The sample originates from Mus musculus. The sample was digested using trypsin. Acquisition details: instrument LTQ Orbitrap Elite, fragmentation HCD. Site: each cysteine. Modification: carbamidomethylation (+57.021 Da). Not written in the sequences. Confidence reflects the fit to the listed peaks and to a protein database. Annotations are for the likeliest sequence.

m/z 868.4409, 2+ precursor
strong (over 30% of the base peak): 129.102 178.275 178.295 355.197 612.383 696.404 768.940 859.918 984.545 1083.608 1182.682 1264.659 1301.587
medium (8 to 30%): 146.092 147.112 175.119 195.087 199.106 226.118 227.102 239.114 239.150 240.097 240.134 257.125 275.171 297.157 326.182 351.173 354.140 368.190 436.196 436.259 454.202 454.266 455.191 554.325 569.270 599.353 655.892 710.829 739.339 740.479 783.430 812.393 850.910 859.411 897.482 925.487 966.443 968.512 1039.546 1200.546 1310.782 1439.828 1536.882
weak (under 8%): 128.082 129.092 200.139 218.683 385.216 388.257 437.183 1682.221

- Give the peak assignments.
  129.102	y1-H2O
696.404	y7
1264.659	y13
859.918	precursor-NH3^2+
897.482	y9
968.512	y10
1039.546	y11
455.191	b4-NH3
783.430	y8
275.171	y3
354.140	b3-NH3
599.353	y6
239.114	b2-H2O
454.202	b4-H2O
240.097	b2-NH3
569.270	b5
147.112	y1
297.157	internal PQA
257.125	b2
368.190	internal PQAA
200.139	y2-H2O
388.257	y4

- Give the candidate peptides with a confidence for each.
  1. QQNTPQAANSPPNIGAK, probability 0.99

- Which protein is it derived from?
  Lysine-specific demethylase 3A (Kdm3a, Q6PCM1), residues 316 to 332.

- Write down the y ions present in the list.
  y1, y3, y4, y6, y7, y8, y9, y10, y11 and y13.

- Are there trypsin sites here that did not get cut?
  It has none.

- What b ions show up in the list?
  b2 and b5.